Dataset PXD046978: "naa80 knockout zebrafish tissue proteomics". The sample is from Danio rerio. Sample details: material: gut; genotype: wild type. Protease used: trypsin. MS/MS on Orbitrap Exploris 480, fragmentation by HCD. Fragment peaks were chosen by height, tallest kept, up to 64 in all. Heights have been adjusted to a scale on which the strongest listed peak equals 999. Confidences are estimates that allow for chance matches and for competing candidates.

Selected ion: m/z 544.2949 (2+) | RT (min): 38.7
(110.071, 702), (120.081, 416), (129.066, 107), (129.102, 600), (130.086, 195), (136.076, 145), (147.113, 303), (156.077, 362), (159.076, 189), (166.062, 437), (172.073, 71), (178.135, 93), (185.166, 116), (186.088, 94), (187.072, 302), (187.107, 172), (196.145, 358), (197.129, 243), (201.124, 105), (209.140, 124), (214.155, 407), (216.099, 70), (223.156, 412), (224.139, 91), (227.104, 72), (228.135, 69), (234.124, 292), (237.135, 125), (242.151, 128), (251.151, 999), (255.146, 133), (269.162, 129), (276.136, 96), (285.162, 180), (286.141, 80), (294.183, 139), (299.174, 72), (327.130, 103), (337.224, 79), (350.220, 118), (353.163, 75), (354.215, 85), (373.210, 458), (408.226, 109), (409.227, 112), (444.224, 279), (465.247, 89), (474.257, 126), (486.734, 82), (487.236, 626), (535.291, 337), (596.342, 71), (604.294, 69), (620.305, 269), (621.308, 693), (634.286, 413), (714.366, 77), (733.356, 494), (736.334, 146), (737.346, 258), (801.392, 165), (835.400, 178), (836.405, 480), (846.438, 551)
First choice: QIIVC[Carbamidomethyl]TPEK
Reliability: very high
Mods: carbamidomethylation on C5; Elemental formula: C47H82N12O15S; Mass error: +0.8 ppm; Protein match: Activating signal cointegrator 1 complex subunit 3 (snrnp200, B0S754); Residues: 581-589; Organism: Danio rerio; Measured neutral mass: 1086.575 Da; Peptide ends: one end was not made by the enzyme; Residues the ladder does not order: Q1-I2, P7-E8
Assignments:
m/z 147.113: y1+
m/z 373.210: y3+
m/z 474.257: y4+
m/z 634.286: y5+
m/z 733.356: y6+
m/z 846.438: y7+
m/z 242.151: b2+
m/z 129.102: y1-H2O+
m/z 130.086: y1-NH3+
m/z 224.139: b2-H2O+
m/z 337.224: b3-H2O+
m/z 214.155: a2+
m/z 535.291: p-H2O++